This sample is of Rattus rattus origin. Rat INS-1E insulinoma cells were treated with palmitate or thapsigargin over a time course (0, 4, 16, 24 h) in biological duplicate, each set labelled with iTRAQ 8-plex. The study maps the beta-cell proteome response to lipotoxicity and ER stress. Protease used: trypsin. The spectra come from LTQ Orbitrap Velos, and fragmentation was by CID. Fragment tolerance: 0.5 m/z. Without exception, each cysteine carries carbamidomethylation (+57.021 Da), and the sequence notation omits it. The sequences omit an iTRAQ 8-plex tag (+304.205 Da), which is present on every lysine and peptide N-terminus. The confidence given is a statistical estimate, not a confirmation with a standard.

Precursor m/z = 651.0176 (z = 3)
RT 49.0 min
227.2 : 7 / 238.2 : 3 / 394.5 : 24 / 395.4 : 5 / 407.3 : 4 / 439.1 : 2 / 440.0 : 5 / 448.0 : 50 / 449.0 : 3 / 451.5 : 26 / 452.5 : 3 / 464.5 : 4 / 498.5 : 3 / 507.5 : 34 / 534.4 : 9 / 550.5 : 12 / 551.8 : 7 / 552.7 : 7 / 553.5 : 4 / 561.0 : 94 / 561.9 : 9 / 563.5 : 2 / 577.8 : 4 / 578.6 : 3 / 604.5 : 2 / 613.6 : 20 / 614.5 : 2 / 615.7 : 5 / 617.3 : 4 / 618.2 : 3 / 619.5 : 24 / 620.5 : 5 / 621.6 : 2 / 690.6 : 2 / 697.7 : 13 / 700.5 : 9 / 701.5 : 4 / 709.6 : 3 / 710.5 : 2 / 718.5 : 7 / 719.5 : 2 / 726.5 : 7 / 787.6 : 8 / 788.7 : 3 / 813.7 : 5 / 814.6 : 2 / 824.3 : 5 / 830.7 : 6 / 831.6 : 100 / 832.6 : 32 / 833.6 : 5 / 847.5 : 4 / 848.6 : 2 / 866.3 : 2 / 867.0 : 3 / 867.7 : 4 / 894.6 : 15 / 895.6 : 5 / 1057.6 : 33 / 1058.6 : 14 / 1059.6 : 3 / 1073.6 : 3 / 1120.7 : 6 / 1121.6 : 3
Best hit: NDPSLPEP(+15.99)ACVK
Estimated confidence: leaning
Other possibilities: none
Neutral mass: 1950.031 Da
Peaks accounted for:
y1 451.5
y2 550.5
y5 894.6
y5²⁺ 448.0
y7 1120.7
y7²⁺ 561.0
y10²⁺ 709.6
b2 534.4
b4 718.5
b5 831.6
b7 1057.6
b4-H2O or y10-H2O²⁺ 700.5
y1 isotope 452.5
b4 isotope 719.5
b5 isotope 832.6
y5 isotope 895.6
b7 isotope 1058.6
y7 isotope 1121.6